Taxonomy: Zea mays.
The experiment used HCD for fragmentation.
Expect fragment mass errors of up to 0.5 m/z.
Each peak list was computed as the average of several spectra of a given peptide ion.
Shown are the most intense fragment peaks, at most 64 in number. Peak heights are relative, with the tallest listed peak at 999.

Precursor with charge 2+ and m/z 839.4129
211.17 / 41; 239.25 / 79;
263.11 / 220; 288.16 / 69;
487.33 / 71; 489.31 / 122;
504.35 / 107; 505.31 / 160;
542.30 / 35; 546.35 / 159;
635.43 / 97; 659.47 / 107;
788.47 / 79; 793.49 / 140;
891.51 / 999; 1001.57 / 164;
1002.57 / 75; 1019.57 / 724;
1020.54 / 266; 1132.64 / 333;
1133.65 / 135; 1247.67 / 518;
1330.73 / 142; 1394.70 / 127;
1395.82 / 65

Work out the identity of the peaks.
y2 = 288.16 | y4-NH3 = 487.33 | y4 = 504.35 | b5 = 546.35 | y5 = 635.43 | b6 = 659.47 | b7 = 788.47 | y7 = 793.49 | y9-H2O = 1001.57 | y9 = 1019.57 | y9 13C = 1020.54 | y10 = 1132.64 | y10 13C = 1133.65 | y11 = 1247.67 | y12 = 1394.70 | y12 13C = 1395.82

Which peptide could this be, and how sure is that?
AVLM(+15.99)DLEPGTMESIR
Estimated probability: 0.99
Also possible: n/a